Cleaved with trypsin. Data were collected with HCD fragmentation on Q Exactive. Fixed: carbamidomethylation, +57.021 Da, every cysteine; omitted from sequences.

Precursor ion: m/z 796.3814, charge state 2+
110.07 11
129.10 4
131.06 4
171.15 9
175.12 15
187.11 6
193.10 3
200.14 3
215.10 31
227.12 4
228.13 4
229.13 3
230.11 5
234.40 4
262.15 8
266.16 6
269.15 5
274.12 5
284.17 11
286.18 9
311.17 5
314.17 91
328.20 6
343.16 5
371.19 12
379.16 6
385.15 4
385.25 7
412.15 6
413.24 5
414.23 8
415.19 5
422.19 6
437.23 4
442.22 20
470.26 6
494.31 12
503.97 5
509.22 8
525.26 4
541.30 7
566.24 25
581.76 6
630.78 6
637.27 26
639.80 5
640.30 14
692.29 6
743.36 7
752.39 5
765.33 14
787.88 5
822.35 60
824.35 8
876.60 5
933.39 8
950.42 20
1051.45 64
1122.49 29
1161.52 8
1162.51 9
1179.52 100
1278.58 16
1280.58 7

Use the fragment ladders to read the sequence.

Precursor at m/z 796.3814 and 2+, hence neutral mass 1590.748 Da.

y series (read from the C-terminus; start 19.018, water plus a proton):
y1 175.12: +156.10 = R
y2 262.15: +87.03 = S
y3 422.19: +160.04 = C(+57.02)
y4 509.22: +87.03 = S
y5 566.24: +57.02 = G
y6 637.27: +71.03 = A
y7 765.33: +128.06 = Q
y8 822.35: +57.02 = G
y9 950.42: +128.07 = Q
y10 1051.45: +101.03 = T
y11 1122.49: +71.04 = A
y12 1179.52: +57.03 = G
y13 1278.58: +99.06 = V
Final y -> MH+: 313.18 = a stretch that the mass alone does not identify

Starting from a proton (1.007), the b series reads from the N-terminus:
b2 215.10: +214.09 = a gap that fits D + V (order open)
b3 314.17: +99.07 = V
b4 413.24: +99.07 = V
b5 470.26: +57.02 = G
b6 541.30: +71.04 = A

Sequence with mass gaps: <gap 214.09>VVGATQGQAGSCSR.

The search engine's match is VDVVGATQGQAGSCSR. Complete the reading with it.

214.09: VD, 214.095 by calculation
Whole peptide: calculated 1590.742 Da, measured 1590.748.

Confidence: 99%
Peak annotations: y1 +R (175.12); y2 +S (262.15); y3 +C (422.19); y4 +S (509.22); y5 +G (566.24); y6 +A (637.27); y7 +Q (765.33); y8 +G (822.35); y9 +Q (950.42); y10 +T (1051.45); y11 +A (1122.49); y12 +G (1179.52); y13 +V (1278.58); y13^2 (639.80); b2 +VD (215.10); b3 +V (314.17); b4 +V (413.24); b5 +G (470.26); b6 +A (541.30); y9-NH3 (933.39); y12-H2O (1161.52); y12-NH3 (1162.51); y12-NH3^2 (581.76); y13-H2O^2 (630.78); b8-H2O (752.39); a2 (187.11); a3 (286.18); a4 (385.25); precursor-NH3^2 (787.88); int. VGA (228.13); int. TQ (230.11); int. DVVG (371.19); int. TQGQ (415.19)